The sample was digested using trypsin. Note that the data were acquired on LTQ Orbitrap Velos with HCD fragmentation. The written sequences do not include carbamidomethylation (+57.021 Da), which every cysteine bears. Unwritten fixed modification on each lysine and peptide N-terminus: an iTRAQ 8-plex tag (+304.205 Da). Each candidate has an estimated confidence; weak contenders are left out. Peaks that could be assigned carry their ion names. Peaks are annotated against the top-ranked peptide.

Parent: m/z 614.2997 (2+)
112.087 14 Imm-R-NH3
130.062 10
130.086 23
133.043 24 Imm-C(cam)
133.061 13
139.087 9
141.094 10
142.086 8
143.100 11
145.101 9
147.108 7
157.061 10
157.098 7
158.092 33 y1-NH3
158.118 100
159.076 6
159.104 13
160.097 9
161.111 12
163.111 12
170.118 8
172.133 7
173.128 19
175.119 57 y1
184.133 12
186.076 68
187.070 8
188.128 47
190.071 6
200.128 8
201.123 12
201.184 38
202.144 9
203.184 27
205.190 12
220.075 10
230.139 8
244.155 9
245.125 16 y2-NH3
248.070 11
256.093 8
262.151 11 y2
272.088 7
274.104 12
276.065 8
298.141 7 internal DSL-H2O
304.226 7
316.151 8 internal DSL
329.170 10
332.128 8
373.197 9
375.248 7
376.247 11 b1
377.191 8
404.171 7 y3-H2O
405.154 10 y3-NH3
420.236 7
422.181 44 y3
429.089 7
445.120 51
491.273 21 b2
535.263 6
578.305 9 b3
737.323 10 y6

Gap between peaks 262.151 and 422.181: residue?
Peak-to-peak difference 160.030; matches cysteine (C) with carbamidomethylation, residue mass 160.031.

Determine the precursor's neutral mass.
The calculation (m/z − 1.00728) × 2 returns 1226.585 Da.

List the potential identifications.
ADSLDCSR
Conf.: 0.99

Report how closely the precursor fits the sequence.
Calc. m/z 614.3007, error -1.6 ppm.

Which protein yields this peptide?
BMS1 ribosome biogenesis factor (Bms1, A0A096MJ94, Rattus norvegicus), residues 729 to 736.